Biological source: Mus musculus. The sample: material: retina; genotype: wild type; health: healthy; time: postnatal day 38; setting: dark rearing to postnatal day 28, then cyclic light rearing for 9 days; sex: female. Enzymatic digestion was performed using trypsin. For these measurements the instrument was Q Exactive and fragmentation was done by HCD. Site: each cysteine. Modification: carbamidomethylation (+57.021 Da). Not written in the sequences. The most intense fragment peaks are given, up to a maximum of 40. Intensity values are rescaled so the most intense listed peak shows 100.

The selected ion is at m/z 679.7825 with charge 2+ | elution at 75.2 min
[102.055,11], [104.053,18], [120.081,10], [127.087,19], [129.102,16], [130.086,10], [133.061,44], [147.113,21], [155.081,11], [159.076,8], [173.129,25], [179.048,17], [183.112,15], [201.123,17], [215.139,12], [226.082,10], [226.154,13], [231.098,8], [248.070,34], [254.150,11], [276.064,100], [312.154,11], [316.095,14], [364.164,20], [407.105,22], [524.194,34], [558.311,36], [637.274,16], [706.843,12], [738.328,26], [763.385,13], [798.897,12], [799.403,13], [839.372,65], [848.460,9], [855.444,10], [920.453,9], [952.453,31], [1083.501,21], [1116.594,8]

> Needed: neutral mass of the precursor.
That works out to 1357.550 Da: (m/z − 1.00728) × 2.

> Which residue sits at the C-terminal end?
That is lysine (K).

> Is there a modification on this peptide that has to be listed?
Yes. The peptide carries the following: deamidation on N1.

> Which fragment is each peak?
y1+ = 147.113, y3+ = 364.164, y4+ = 524.194, y5+ = 637.274, y6+ = 738.328, y7+ = 839.372, y8+ = 952.453, y9+ = 1083.501, b2+ = 276.064, b3+ = 407.105, y1-H2O+ = 129.102, y1-NH3+ = 130.086, a2+ = 248.070, int. LT = 215.139, imm. M = 104.053

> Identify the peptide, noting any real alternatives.
N(+0.98)CMLTTLCCGK
P(correct): 99%